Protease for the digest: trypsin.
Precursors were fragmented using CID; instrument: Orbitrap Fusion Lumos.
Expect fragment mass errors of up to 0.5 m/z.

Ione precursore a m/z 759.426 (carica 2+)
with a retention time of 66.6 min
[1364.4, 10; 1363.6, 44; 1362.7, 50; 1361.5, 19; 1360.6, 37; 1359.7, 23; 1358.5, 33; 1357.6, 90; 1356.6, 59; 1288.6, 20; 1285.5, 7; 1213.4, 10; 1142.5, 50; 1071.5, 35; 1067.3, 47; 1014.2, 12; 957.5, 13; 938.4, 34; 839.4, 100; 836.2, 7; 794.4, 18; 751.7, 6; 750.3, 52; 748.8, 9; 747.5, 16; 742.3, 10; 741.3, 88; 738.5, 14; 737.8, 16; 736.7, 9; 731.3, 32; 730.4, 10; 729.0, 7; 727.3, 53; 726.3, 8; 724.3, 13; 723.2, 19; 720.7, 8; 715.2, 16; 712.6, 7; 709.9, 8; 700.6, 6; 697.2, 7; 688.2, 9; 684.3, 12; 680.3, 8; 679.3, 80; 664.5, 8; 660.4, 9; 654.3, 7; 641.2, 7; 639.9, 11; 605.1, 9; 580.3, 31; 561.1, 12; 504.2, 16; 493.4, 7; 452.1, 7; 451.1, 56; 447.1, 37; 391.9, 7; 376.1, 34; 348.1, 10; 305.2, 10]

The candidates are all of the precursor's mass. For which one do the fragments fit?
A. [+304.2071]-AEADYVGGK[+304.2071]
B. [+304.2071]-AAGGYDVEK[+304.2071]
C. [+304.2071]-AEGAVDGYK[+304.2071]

B

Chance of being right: 0.99
Ion assignments: 348.1 a1; 376.1 b1; 447.1 b2; 451.1 y1; 452.1 y1 isotope; 504.2 b3; 561.1 b4; 580.3 y2; 679.3 y3; 680.3 y3 isotope; 750.3 prec-18^2; 794.4 y4; 839.4 b6; 938.4 b7; 957.5 y5; 1067.3 b8; 1071.5 y7; 1142.5 y8